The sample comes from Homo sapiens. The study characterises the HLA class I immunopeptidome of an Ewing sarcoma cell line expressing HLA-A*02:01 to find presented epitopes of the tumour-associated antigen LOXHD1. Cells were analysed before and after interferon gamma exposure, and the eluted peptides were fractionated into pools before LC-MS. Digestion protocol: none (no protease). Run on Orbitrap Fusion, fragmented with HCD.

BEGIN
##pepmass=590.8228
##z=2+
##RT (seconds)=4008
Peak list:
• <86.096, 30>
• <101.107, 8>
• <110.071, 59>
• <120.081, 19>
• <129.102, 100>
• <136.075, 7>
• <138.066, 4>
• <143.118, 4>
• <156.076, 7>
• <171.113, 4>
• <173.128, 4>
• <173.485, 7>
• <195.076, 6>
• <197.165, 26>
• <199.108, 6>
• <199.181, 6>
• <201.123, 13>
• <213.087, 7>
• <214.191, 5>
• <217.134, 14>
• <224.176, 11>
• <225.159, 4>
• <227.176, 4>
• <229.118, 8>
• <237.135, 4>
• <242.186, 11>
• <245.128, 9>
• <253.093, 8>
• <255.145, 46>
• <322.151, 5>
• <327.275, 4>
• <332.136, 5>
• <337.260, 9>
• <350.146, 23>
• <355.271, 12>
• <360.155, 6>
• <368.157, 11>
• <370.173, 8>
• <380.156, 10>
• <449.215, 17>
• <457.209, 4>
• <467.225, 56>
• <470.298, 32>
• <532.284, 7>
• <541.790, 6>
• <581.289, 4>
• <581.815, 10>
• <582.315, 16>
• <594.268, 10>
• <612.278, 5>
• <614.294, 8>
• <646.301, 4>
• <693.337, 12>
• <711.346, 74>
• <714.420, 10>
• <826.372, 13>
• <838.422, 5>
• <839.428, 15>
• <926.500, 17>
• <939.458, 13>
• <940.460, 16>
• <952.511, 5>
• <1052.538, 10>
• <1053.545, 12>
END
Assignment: KLLDPFPDHV
Match probability: 0.99
Modifications: none
Molecular formula: C56H85N13O15
Precursor error: +1.9 ppm
Explained intensity: 69%
Bond coverage: 9 of 9
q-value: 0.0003
Source protein: Serine-protein kinase ATM (ATM, Q13315)
Residues: 1560-1569
Species: Homo sapiens
Measured neutral mass: 1179.631 Da
Order not shown by the fragments: none
Identified fragments: 255.15 = y2 | 370.17 = y3 | 467.23 = y4 | 614.29 = y5 | 711.35 = y6 | 826.37 = y7 | 939.46 = y8 | 1052.54 = y9 | 242.19 = b2 | 355.27 = b3 | 470.30 = b4 | 714.42 = b6 | 926.50 = b8 | 532.28 = b9²⁺ | 237.14 = y2-H2O | 449.22 = y4-H2O | 693.34 = y6-H2O | 224.18 = b2-H2O | 225.16 = b2-NH3 | 337.26 = b3-H2O | 101.11 = a1 | 214.19 = a2 | 327.28 = a3 | 581.82 = precursor-H2O²⁺ | 199.18 = LL-CO internal | 201.12 = LD-CO internal | 213.09 = DP internal | 217.13 = PF-CO internal | 227.18 = LL internal | 229.12 = LD internal | 245.13 = PF internal | 253.09 = DH internal | 350.15 = PDH internal | 360.16 = DPF internal | 457.21 = DPFP internal | 594.27 = PFPDH internal | 86.10 = Imm-L/I | 110.07 = Imm-H | 120.08 = Imm-F | 1053.55 = y9+i